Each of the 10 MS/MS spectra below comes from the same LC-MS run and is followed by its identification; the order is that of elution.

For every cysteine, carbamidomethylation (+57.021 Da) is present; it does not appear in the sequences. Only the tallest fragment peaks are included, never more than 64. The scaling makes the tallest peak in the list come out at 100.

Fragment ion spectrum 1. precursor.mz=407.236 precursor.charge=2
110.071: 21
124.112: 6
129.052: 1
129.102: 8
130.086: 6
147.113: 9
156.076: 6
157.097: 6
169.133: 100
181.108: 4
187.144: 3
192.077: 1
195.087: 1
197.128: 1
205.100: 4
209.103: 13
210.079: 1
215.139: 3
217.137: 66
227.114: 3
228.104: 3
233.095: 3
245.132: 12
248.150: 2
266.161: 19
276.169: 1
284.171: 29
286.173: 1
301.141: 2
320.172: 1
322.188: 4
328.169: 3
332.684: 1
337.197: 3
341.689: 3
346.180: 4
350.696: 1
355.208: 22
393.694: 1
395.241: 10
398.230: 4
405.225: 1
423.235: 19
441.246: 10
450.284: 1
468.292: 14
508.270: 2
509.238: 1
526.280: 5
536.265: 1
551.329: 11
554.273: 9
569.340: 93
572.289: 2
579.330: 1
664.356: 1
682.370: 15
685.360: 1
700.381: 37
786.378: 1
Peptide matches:
* LMTLAHK (confident)
Monoisotopic mass: 812.4578 Da
From protein: Serine-threonine kinase receptor-associated protein (STRAP, Q9Y3F4)
Fragment ions:
  110.071 immonium H
  129.102 y_1-H2O
  130.086 y_1-NH3
  147.113 y_1
  181.108 int(AH-CO)
  187.144 int(TL-CO)
  197.128 int(TL-H2O)
  205.100 int(MT-CO)
  209.103 int(AH)
  215.139 int(TL)
  217.137 a_2
  233.095 int(MT)
  245.132 b_2
  266.161 y_2-H2O
  276.169 y_5-H2O++
  284.171 y_2
  322.188 int(LAH)
  328.169 b_3-H2O
  337.197 y_3-H2O
  341.689 y_6-H2O++
  346.180 b_3
  350.696 y_6++
  355.208 y_3
  398.230 precursor-H2O++
  423.235 int(TLAH)
  450.284 y_4-H2O
  468.292 y_4
  551.329 y_5-H2O
  569.340 y_5
  682.370 y_6-H2O
  700.381 y_6

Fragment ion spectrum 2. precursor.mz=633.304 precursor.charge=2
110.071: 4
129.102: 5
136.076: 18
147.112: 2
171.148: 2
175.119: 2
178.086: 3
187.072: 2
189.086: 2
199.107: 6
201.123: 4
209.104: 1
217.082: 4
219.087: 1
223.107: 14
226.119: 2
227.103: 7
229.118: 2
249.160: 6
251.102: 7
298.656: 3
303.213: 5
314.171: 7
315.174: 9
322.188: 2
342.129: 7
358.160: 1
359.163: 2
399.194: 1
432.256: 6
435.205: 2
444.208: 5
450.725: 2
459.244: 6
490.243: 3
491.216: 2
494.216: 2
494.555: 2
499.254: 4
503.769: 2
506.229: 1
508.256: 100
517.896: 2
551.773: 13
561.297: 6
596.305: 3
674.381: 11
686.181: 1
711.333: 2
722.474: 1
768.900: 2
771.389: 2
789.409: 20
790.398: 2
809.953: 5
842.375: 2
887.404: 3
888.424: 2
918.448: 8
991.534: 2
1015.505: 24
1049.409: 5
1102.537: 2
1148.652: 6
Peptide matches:
* YSPEDLEERK (confident)
Monoisotopic mass: 1264.5935 Da
From protein: Gem-associated protein 6 (GEMIN6, Q8WXD5)
Fragment ions:
  129.102 y_1-H2O
  136.076 immonium Y
  147.112 y_1
  199.107 int(PE-CO)
  201.123 int(DL-CO)
  223.107 a_2
  227.103 int(PE)
  229.118 int(DL)
  251.102 b_2
  303.213 y_2
  342.129 int(PED)
  358.160 int(EDL)
  432.256 y_3
  450.725 y_7-H2O++
  499.254 y_8-H2O++
  508.256 y_8++
  551.773 y_9++
  561.297 y_4
  674.381 y_5
  789.409 y_6
  918.448 y_7
  1015.505 y_8
  1102.537 y_9

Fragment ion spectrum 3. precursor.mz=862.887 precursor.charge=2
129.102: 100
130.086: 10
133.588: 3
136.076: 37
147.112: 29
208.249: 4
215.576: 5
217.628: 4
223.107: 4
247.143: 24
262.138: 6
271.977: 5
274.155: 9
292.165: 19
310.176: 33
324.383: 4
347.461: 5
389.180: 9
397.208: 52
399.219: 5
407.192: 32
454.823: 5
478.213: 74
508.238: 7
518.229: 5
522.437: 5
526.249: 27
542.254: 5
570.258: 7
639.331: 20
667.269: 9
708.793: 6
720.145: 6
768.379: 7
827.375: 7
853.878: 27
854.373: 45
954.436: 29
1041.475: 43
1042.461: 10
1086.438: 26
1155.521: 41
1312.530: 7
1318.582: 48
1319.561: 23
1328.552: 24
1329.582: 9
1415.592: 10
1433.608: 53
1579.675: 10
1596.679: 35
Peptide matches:
* KYDYNSGEELESYK (confident)
Monoisotopic mass: 1723.7577 Da
From protein: Serine-threonine kinase receptor-associated protein (STRAP, Q9Y3F4)
Fragment ions:
  129.102 y_1-H2O
  130.086 y_1-NH3
  136.076 immonium Y
  147.112 y_1
  274.155 b_2-H2O
  292.165 b_2
  310.176 y_2
  389.180 b_3-H2O
  397.208 y_3
  407.192 b_3
  508.238 y_4-H2O
  526.249 y_4
  570.258 b_4
  639.331 y_5
  667.269 b_5-NH3
  708.793 y_12-NH3++
  768.379 y_6
  853.878 precursor-H2O++
  854.373 precursor-NH3++
  954.436 y_8
  1041.475 y_9
  1086.438 b_9
  1155.521 y_10
  1318.582 y_11
  1328.552 b_11
  1415.592 b_12
  1433.608 y_12
  1596.679 y_13

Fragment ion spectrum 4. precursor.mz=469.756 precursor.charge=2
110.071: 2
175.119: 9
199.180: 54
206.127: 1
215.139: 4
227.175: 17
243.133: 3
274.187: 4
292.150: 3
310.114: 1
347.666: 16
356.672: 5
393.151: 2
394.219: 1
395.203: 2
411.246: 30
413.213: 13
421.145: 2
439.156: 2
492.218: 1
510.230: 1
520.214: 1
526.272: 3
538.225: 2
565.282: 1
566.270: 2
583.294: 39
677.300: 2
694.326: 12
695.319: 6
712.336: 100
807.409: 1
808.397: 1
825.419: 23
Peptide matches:
* LLEGDHVR (confident)
Monoisotopic mass: 937.4981 Da
From protein: Cold shock domain-containing protein E1 (CSDE1, O75534)
Fragment ions:
  110.071 immonium H
  175.119 y_1
  199.180 a_2
  215.139 int(LE-CO)
  227.175 b_2
  243.133 int(LE)
  274.187 y_2
  292.150 y_5++
  310.114 int(GDH)
  347.666 y_6-H2O++
  356.672 y_6++
  394.219 y_3-NH3
  411.246 y_3
  413.213 y_7++
  439.156 int(EGDH)
  526.272 y_4
  565.282 y_5-H2O
  566.270 y_5-NH3
  583.294 y_5
  694.326 y_6-H2O
  712.336 y_6
  807.409 y_7-H2O
  808.397 y_7-NH3
  825.419 y_7

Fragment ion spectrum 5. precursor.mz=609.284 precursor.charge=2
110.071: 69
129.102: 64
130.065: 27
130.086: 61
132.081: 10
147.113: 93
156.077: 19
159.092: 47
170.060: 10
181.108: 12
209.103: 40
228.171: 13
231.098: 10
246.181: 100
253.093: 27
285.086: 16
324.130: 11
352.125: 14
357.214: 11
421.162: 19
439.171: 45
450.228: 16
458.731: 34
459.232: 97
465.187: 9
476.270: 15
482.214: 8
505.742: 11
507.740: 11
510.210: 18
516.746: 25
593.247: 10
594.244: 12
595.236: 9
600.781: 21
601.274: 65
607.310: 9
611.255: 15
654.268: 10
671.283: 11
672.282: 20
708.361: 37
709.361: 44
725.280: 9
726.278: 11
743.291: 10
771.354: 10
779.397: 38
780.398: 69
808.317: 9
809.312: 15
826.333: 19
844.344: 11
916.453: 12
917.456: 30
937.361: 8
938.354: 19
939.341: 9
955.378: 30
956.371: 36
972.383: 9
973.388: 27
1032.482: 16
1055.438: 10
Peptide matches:
* WDHATMTEVK (confident)
Monoisotopic mass: 1216.5547 Da
From protein: Serine-threonine kinase receptor-associated protein (STRAP, Q9Y3F4)
Fragment ions:
  110.071 immonium H
  129.102 y_1-H2O
  130.086 y_1-NH3
  147.113 y_1
  159.092 immonium W
  181.108 int(HA-CO)
  209.103 int(HA)
  228.171 y_2-H2O
  231.098 int(TE)
  246.181 y_2
  253.093 int(DH)
  324.130 int(DHA)
  357.214 y_3-H2O
  421.162 b_3-H2O
  439.171 b_3
  458.731 y_8++
  476.270 y_4
  482.214 a_4
  510.210 b_4
  593.247 b_5-H2O
  607.310 y_5
  611.255 b_5
  708.361 y_6
  779.397 y_7
  916.453 y_8
  972.383 b_8

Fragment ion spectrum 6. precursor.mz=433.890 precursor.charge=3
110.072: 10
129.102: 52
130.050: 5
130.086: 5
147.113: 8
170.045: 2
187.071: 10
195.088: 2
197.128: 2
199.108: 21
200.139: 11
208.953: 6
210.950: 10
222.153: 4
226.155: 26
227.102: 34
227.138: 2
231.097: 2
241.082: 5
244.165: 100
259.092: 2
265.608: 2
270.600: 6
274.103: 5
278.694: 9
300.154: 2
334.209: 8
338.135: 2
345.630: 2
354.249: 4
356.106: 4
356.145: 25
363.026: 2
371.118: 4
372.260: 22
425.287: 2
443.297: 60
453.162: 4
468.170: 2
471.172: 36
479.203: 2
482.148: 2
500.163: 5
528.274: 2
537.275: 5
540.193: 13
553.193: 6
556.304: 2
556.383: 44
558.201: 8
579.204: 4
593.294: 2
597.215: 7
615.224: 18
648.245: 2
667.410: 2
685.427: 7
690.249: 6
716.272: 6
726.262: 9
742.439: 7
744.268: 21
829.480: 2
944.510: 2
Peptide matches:
* PEEDSGELAKPK (probable)
Monoisotopic mass: 1298.6354 Da
From protein: Serine-threonine kinase receptor-associated protein (STRAP, Q9Y3F4)
Fragment ions:
  129.102 y_1-H2O
  130.086 y_1-NH3
  147.113 y_1
  187.071 int(GE)
  199.108 a_2
  200.139 int(AK)
  222.153 y_4++
  226.155 y_2-H2O
  227.102 b_2
  227.138 y_2-NH3
  231.097 int(EE-CO)
  241.082 int(EE-H2O)
  244.165 y_2
  259.092 int(EE)
  274.103 int(SGE)
  278.694 y_5++
  300.154 int(GEL)
  334.209 y_6-H2O++
  338.135 b_3-H2O
  354.249 y_3-H2O
  356.145 b_3
  372.260 y_3
  425.287 y_4-H2O
  443.297 y_4
  453.162 b_4-H2O
  471.172 b_4
  528.274 y_10-H2O++
  537.275 y_10++
  540.193 b_5-H2O
  556.383 y_5
  558.201 b_5
  597.215 b_6-H2O
  615.224 b_6
  667.410 y_6-H2O
  685.427 y_6
  716.272 a_7
  726.262 b_7-H2O
  742.439 y_7
  744.268 b_7
  829.480 y_8
  944.510 y_9

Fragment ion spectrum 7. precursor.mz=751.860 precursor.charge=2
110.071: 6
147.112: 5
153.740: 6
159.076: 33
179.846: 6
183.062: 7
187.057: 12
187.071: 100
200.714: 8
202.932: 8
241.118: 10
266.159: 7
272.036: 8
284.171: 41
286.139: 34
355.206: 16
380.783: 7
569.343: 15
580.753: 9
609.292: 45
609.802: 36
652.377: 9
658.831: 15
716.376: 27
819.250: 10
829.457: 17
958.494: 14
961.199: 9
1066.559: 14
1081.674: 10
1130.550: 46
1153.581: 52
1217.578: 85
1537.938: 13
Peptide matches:
* DAVSGDELM[+15.9949]TLAHK (confident)
Monoisotopic mass: 1501.7083 Da
From protein: Serine-threonine kinase receptor-associated protein (STRAP, Q9Y3F4)
Fragment ions:
  110.071 immonium H
  147.112 y_1
  159.076 a_2
  187.071 b_2
  266.159 y_2-H2O
  284.171 y_2
  286.139 b_3
  355.206 y_3
  569.343 y_5
  609.292 y_11++
  652.377 y_6-CH4SO
  658.831 y_12++
  716.376 y_6
  829.457 y_7
  958.494 y_8
  1130.550 y_10
  1153.581 y_11-CH4SO
  1217.578 y_11

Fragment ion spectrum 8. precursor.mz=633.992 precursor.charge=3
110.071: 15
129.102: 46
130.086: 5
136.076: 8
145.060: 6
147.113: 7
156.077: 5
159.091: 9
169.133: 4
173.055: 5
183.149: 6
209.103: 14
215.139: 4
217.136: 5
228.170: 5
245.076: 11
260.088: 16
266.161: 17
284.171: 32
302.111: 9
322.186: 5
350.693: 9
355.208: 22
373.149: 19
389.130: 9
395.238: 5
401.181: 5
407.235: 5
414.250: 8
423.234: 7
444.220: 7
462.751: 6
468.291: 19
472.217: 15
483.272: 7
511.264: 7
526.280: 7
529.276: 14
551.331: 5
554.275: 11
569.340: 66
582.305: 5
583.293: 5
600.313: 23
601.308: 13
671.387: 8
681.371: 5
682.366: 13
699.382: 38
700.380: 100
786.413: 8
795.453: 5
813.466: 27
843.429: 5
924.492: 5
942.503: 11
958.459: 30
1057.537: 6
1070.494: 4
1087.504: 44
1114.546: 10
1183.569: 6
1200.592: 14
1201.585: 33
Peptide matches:
* KVWDAVSGDELMTLAHK (confident)
Monoisotopic mass: 1898.9560 Da
From protein: Serine-threonine kinase receptor-associated protein (STRAP, Q9Y3F4)
Fragment ions:
  110.071 immonium H
  129.102 y_1-H2O
  130.086 y_1-NH3
  145.060 int(SG)
  147.113 y_1
  159.091 immonium W
  173.055 int(GD)
  209.103 int(AH)
  215.139 int(TL)
  228.170 b_2
  245.076 int(DE)
  260.088 int(SGD)
  266.161 y_2-H2O
  284.171 y_2
  302.111 int(WD)
  322.186 int(LAH)
  350.693 y_6++
  355.208 y_3
  373.149 int(WDA)
  389.130 int(SGDE)
  401.181 int(VWD)
  407.235 y_7++
  414.250 b_3
  423.234 int(TLAH)
  462.751 y_8-H2O++
  468.291 y_4
  472.217 int(VWDA)
  511.264 b_4-H2O
  529.276 b_4
  551.331 y_5-H2O
  569.340 y_5
  582.305 b_5-H2O
  600.313 b_5
  671.387 a_6
  681.371 b_6-H2O
  699.382 b_6
  700.380 y_6
  786.413 b_7
  795.453 y_7-H2O
  813.466 y_7
  843.429 b_8
  924.492 y_8-H2O
  942.503 y_8
  958.459 b_9
  1057.537 y_9
  1087.504 b_10
  1114.546 y_10
  1183.569 b_11-NH3
  1200.592 b_11
  1201.585 y_11

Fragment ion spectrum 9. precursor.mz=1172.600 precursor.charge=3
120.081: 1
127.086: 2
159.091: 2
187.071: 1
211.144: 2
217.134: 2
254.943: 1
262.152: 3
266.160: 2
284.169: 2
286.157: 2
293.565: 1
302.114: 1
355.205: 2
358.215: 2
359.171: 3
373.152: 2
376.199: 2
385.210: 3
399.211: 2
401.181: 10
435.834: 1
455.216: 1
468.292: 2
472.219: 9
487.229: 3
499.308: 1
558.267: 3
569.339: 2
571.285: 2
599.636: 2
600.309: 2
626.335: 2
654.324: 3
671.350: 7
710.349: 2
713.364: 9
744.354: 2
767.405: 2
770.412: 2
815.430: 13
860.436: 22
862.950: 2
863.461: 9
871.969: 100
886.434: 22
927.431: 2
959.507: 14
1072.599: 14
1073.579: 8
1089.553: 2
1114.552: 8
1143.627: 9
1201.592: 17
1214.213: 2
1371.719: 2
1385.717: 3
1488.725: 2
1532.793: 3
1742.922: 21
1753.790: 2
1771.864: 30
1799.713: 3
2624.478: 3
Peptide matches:
* FEEKTQHLQELFSRIPFNQALVFSNLHSR (probable)
Monoisotopic mass: 3514.8110 Da
From protein: Probable ATP-dependent RNA helicase DDX20 (DDX20, Q9UHI6)
Fragment ions:
  120.081 immonium F
  211.144 int(IP)
  262.152 y_2
  358.215 int(IPF)
  359.171 int(PFN)
  399.211 y_3
  487.229 int(PFNQ)
  558.267 int(PFNQA)
  571.285 b_9++
  626.335 y_5
  671.350 int(PFNQAL)
  713.364 y_6
  815.430 y_14++
  860.436 y_7
  862.950 y_15-H2O++
  863.461 y_15-NH3++
  871.969 y_15++
  959.507 y_8
  1072.599 y_9
  1114.552 b_18-NH3++
  1143.627 y_10
  1385.717 y_12
  1532.793 y_13
  1742.922 y_15

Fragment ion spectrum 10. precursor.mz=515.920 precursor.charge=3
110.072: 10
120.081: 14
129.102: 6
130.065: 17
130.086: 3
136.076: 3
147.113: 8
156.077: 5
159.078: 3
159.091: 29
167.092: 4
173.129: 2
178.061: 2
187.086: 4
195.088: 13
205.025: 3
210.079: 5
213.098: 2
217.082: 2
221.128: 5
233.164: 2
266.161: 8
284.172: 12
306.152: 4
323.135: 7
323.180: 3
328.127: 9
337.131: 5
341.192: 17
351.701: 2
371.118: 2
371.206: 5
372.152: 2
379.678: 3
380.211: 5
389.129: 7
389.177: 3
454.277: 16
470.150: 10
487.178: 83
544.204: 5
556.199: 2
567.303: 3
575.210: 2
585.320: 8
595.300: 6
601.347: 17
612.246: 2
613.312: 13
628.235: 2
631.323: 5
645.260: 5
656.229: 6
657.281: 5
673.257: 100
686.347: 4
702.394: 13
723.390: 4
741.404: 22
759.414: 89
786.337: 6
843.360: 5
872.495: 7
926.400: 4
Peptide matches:
* [+42.0106]-GDTGDWIGTFLGHK (probable)
Monoisotopic mass: 1544.7260 Da
From protein: Serine-threonine kinase receptor-associated protein (STRAP, Q9Y3F4)
Fragment ions:
  110.072 immonium H
  120.081 immonium F
  129.102 y_1-H2O
  130.086 y_1-NH3
  147.113 y_1
  159.078 int(TG)
  159.091 immonium W
  167.092 int(GH-CO)
  195.088 int(GH)
  217.082 int(DT)
  266.161 y_2-H2O
  284.172 y_2
  323.180 y_3-H2O
  341.192 y_3
  351.701 y_6++
  371.206 y_7-H2O++
  380.211 y_7++
  389.129 int(DTGD)
  454.277 y_4
  470.150 b_5-H2O
  601.347 y_5
  656.229 b_6-H2O
  702.394 y_6
  741.404 y_7-H2O
  759.414 y_7
  872.495 y_8

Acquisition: Derived from Homo sapiens. The peptide ions were fragmented by HCD.